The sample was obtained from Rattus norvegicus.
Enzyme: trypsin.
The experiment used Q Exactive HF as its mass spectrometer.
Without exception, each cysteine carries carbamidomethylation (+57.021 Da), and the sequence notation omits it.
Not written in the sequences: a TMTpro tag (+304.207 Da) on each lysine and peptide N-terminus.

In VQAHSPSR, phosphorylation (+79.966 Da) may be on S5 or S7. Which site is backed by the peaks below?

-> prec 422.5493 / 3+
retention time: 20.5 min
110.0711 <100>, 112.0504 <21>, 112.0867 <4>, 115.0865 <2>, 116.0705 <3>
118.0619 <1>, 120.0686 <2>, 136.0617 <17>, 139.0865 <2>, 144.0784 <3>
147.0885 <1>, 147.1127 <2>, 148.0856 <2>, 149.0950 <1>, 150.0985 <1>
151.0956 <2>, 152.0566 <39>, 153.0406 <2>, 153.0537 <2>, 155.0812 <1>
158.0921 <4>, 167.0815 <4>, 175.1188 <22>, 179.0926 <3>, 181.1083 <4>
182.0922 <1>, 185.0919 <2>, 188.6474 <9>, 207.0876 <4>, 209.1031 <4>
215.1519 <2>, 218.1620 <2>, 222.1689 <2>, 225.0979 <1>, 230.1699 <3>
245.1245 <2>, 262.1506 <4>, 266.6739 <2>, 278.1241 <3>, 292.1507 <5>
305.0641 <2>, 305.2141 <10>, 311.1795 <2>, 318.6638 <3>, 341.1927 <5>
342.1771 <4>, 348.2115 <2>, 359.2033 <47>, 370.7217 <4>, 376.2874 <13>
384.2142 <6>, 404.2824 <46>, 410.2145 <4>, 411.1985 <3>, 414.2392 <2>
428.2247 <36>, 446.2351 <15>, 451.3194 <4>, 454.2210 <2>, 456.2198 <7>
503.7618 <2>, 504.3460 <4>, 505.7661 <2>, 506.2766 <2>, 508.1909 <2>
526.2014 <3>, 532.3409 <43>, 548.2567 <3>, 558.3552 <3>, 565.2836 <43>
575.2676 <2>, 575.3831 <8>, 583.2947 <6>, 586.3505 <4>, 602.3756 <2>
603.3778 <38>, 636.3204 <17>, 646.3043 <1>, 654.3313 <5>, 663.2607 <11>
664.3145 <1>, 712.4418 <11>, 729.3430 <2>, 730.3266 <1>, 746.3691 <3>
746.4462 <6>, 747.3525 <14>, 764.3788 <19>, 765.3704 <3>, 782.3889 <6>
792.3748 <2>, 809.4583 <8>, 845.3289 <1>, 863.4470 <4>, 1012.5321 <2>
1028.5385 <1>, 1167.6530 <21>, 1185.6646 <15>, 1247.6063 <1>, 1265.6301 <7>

The answer is S5, corresponding to VQAHS[Phospho]PSR. A modification at S5 accounts for y2 at 262.1506, y3 at 359.2033 and b5²⁺ at 454.2210, whereas one at S7 does not.

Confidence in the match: confident
Annotation: y1 = 175.1188, y2 = 262.1506, y3 = 359.2033, y4 = 526.2014, y5 = 663.2607, b1 = 404.2824, b2 = 532.3409, b3 = 603.3778, b4²⁺ = 370.7217, b5²⁺ = 454.2210, y1-NH3 = 158.0921, y2-NH3 = 245.1245, y3-H2O = 341.1927, y3-NH3 = 342.1771, y4-H3PO4 = 428.2247, y4-H2O = 508.1909, y5-H3PO4 = 565.2836, y6-H3PO4 = 636.3204, y6-H3PO4²⁺ = 318.6638, y7-H3PO4 = 764.3788, y7-NH3 = 845.3289, b3-NH3 = 586.3505, b5-H3PO4 = 809.4583, a1 = 376.2874, a2 = 504.3460, a3 = 575.3831, p = 1265.6301, PS-H2O internal = 167.0815, AH-CO internal = 181.1083, PS internal = 185.0919, AH internal = 209.1031, HS[Phospho] internal = 305.0641, H immonium = 110.0711, R-NH3 immonium = 112.0867, cleaved tag = 305.2141